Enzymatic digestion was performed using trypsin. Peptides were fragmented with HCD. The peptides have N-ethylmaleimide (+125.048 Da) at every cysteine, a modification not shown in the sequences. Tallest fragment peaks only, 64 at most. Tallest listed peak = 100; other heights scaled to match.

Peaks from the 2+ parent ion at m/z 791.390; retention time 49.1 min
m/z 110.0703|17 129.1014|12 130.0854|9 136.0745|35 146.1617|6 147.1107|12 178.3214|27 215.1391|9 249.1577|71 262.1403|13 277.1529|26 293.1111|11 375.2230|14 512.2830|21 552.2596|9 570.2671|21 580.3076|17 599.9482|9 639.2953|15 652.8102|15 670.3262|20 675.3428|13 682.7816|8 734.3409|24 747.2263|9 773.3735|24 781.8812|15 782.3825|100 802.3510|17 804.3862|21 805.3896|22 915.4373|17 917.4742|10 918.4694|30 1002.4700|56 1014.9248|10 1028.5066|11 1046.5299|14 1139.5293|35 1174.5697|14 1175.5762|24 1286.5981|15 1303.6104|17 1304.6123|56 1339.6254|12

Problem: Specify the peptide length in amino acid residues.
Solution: Residue count: 15.

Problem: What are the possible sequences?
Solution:
1) ELSLHSLYSSSSGSK, firm

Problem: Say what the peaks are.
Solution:
immonium H	110.0703
y1-H2O	129.1014
y1-NH3	130.0854
immonium Y	136.0745
y1	147.1107
a2	215.1391
int. LY-CO	249.1577
int. LY	277.1529
y6	552.2596
y11^2+	570.2671
b5	580.3076
y7	639.2953
y13^2+	670.3262
precursor-H2O^2+	782.3825
y8	802.3510
y9	915.4373
y10	1002.4700
y11	1139.5293
y13	1339.6254

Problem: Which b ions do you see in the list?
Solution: b5.

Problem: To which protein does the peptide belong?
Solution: Putative ATP-binding cassette ABC transporter (FGENESH: predicted gene_6.318, A0A0K3CG85, Rhodotorula toruloides), residues 2124 to 2138; it is shared, with other genes numbering 2.

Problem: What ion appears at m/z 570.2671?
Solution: mz=570.2671; ion=y11^2+; description=the last 11 residues (HSLYSSSSGSK), charge 2+